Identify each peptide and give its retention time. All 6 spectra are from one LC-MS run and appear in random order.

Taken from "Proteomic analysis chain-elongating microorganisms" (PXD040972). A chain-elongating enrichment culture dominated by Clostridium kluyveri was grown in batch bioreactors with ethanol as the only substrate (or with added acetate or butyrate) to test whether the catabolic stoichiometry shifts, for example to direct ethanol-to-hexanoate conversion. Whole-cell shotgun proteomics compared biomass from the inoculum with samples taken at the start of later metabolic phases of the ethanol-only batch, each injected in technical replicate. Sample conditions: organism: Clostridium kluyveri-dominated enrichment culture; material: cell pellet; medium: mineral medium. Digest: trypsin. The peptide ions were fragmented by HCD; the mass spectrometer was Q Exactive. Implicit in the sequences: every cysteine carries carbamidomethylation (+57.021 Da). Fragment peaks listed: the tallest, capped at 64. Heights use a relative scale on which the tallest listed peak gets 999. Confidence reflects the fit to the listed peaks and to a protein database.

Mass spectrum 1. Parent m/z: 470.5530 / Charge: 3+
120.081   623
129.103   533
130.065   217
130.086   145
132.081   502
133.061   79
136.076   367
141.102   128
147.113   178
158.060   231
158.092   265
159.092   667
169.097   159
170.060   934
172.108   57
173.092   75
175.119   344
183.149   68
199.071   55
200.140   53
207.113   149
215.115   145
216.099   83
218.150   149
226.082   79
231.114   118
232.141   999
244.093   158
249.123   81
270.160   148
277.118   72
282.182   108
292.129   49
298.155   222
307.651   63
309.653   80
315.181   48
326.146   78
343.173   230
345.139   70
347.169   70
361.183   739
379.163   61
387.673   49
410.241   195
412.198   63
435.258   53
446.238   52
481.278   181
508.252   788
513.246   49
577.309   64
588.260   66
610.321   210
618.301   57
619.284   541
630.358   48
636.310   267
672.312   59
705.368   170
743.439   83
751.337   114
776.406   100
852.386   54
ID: WKNETDQFEGR, probability 0.99
Fragment matches: 120.081 imm F, 158.092 b2(2+), 159.092 imm W, 175.119 y1, 215.115 b3(2+), 216.099 internal-NE-28, 226.082 internal-NE-18, 232.141 y2, 244.093 internal-NE, 249.123 internal-FE-28, 277.118 internal-FE, 298.155 b2-17, 309.653 y5-18(2+), 315.181 b2, 343.173 y3-18, 345.139 internal-NET, 361.183 y3, 379.163 b6-17(2+), 387.673 b6(2+), 412.198 b3-17, 508.252 y4, 618.301 y5-18, 619.284 y5-17, 636.310 y5, 751.337 y6, 852.386 y7
Elution time: 34.8 minutes

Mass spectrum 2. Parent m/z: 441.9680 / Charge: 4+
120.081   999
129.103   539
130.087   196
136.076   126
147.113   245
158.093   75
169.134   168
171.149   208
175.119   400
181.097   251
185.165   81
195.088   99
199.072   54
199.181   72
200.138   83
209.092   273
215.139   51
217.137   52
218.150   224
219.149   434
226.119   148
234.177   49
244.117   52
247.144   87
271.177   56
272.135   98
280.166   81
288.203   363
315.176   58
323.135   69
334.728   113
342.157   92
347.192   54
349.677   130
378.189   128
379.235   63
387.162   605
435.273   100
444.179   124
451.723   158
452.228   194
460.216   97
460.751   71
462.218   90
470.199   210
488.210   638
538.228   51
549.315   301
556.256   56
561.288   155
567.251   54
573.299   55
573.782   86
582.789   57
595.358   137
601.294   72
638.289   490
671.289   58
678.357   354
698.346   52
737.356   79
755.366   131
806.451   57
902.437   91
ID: RDDTIEDNKENFIR, probability 0.99
Fragment matches: 120.081 imm F, 158.093 y1-17, 175.119 y1, 215.139 internal-TI, 271.177 y2-17, 272.135 b2, 288.203 y2, 387.162 b3, 435.273 y3, 460.216 a4, 460.751 y7(2+), 470.199 b4-18, 488.210 b4, 549.315 y4, 573.299 a5, 573.782 y9-18(2+), 582.789 y9(2+), 601.294 b5, 678.357 y5, 806.451 y6
Elution time: 39.7 minutes

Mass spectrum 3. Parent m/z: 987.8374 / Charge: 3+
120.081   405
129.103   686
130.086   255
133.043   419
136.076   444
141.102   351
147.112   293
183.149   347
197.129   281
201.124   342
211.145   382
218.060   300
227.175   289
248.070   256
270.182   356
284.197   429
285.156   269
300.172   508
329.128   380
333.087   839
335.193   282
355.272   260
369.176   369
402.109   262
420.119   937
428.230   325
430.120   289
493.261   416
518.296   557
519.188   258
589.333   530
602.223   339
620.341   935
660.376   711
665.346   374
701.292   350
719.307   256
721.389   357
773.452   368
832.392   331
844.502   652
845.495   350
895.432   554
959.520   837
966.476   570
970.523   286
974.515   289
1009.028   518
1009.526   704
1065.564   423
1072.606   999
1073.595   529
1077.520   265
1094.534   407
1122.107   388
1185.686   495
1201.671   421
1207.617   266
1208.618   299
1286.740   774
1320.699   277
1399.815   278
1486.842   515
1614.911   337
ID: VSCGDSIILGNACGASLTLLDALAANKEK, probability 0.99
Fragment matches: 129.103 y1-18, 130.086 y1-17, 133.043 imm C(cam), 147.112 y1, 284.197 internal-ILG, 285.156 internal-LGN, 329.128 b3-18, 333.087 internal-CGD, 420.119 internal-SCGD, 518.296 y4, 519.188 b5, 589.333 y5, 660.376 y6, 701.292 b7-18, 719.307 b7, 773.452 y7, 832.392 b8, 844.502 y8, 959.520 y9, 1009.028 y20(2+), 1009.526 y20(2+) M+1, 1065.564 y21(2+), 1072.606 y10, 1122.107 y22(2+), 1185.686 y11, 1286.740 y12, 1399.815 y13, 1486.842 y14, 1614.911 y16
Elution time: 117.3 minutes

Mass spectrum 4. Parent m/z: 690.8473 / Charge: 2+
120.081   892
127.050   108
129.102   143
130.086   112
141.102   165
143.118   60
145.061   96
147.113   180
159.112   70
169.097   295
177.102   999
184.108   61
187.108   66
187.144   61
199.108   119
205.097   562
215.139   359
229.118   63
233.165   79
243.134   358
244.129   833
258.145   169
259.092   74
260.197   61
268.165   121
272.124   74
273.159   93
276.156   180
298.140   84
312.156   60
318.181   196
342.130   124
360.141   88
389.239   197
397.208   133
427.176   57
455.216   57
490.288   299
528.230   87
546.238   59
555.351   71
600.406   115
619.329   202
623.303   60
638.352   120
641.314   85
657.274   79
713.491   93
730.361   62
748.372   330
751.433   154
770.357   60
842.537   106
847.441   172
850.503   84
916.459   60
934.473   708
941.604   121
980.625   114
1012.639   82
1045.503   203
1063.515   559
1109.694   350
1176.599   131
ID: GFIESVEETLEK, probability 0.99
Fragment matches: 120.081 imm F, 129.102 y1-18, 130.086 y1-17, 147.113 y1, 159.112 internal-SV-28, 169.097 internal-SV-18, 177.102 a2, 187.108 internal-SV, 187.144 internal-TL-28, 205.097 b2, 215.139 internal-TL, 229.118 internal-VE, 243.134 internal-IE, 258.145 y2-18, 259.092 internal-EE, 276.156 y2, 318.181 b3, 342.130 internal-EET-18, 360.141 internal-EET, 389.239 y3, 490.288 y4, 619.329 y5, 730.361 y6-18, 748.372 y6, 847.441 y7, 916.459 y8-18, 934.473 y8, 1045.503 y9-18, 1063.515 y9, 1176.599 y10
Elution time: 108.7 minutes

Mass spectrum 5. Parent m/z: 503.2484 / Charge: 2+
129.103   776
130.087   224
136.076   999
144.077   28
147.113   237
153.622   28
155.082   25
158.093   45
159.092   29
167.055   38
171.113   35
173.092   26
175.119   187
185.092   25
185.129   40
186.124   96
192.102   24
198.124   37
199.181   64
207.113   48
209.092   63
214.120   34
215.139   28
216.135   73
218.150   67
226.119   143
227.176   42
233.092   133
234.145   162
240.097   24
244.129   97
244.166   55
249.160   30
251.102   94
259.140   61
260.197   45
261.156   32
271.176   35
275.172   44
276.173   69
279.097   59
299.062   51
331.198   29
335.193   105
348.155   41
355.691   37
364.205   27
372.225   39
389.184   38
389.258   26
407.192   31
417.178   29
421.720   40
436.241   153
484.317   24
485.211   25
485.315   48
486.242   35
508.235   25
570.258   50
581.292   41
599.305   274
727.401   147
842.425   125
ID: YDKYTTSK, probability 0.99
Fragment matches: 129.103 y1-18, 130.087 y1-17, 136.076 imm Y, 147.113 y1, 216.135 y2-18, 234.145 y2, 244.129 internal-DK, 251.102 a2, 279.097 b2, 335.193 y3, 355.691 y6-17(2+), 364.205 y6(2+), 389.184 b3-18, 407.192 b3, 421.720 y7(2+), 436.241 y4, 570.258 b4, 581.292 y5-18, 599.305 y5, 727.401 y6, 842.425 y7
Elution time: 3.7 minutes

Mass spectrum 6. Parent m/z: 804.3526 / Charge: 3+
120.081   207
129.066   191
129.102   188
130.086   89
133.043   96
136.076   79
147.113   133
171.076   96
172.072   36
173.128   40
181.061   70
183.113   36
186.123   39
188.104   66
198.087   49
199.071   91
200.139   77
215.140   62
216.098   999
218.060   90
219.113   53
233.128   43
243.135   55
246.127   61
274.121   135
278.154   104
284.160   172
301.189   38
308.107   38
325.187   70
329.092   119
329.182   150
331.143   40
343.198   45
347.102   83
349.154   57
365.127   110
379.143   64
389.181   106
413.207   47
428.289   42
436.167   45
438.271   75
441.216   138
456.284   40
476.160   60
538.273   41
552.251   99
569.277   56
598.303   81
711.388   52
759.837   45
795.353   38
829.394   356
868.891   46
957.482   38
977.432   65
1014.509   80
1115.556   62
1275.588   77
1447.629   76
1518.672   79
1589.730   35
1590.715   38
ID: TNIEGCFAAGDCTGKPYQYMK, probability 0.99
Fragment matches: 120.081 imm F, 129.066 internal-AG, 129.102 y1-18, 130.086 y1-17, 133.043 imm C(cam), 136.076 imm Y, 147.113 y1, 186.123 internal-GK, 188.104 a2, 198.087 b2-18, 199.071 b2-17, 215.140 internal-IE-28, 216.098 b2, 218.060 internal-GC, 219.113 internal-FA, 243.135 internal-IE, 278.154 y2, 301.189 a3, 308.107 internal-CF, 329.092 internal-EGC-18, 329.182 b3, 347.102 internal-EGC, 365.127 internal-GCF, 379.143 internal-CFA, 389.181 internal-PYQ, 436.167 internal-GCFA, 441.216 y3, 552.251 y4-17, 569.277 y4, 759.837 y13(2+), 795.353 y14(2+), 829.394 y6, 868.891 y15(2+), 957.482 y7, 1014.509 y8, 1115.556 y9, 1275.588 y10, 1447.629 y12, 1518.672 y13
Elution time: 75.8 minutes